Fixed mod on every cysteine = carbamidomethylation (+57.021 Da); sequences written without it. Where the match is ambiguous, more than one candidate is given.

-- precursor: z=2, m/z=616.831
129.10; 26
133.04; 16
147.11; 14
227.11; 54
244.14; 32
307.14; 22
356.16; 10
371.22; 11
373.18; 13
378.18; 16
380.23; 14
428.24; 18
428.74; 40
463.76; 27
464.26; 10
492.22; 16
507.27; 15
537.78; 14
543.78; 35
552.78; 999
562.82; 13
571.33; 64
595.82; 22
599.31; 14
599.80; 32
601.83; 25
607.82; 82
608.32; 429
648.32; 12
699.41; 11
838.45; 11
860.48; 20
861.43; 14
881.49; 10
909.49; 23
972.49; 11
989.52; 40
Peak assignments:
- 147.11: y1 +K
- 307.14: y2 +C
- 378.18: y3 +A
- 492.22: y4 +N
- 648.32: y5 +R
- 860.48: y7 +VI
- 989.52: y8 +E
- 244.14: b2 +SR
- 373.18: b3 +E
- 371.22: b6(2+) +VIR
- 428.24: b7(2+) +N
- 463.76: b8(2+) +A
- 543.78: b9(2+) +C
- 129.10: y1-18
- 972.49: y8-17
- 227.11: b2-17
- 356.16: b3-17
- 838.45: b7-17
- 909.49: b8-17
- 607.82: prec-18(2+)
- 608.32: prec-17(2+)
- 133.04: imm C(cam)
First choice: SREVIRNACK (0.99)
PTMs: only the fixed ones; Monoisotopic mass: 1231.6455 Da; Stretches of unproven order: S1-R2, V4-I5

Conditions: Species listed for the study: Homo sapiens and Mus musculus. Enzyme: trypsin. For these measurements the instrument was Q Exactive.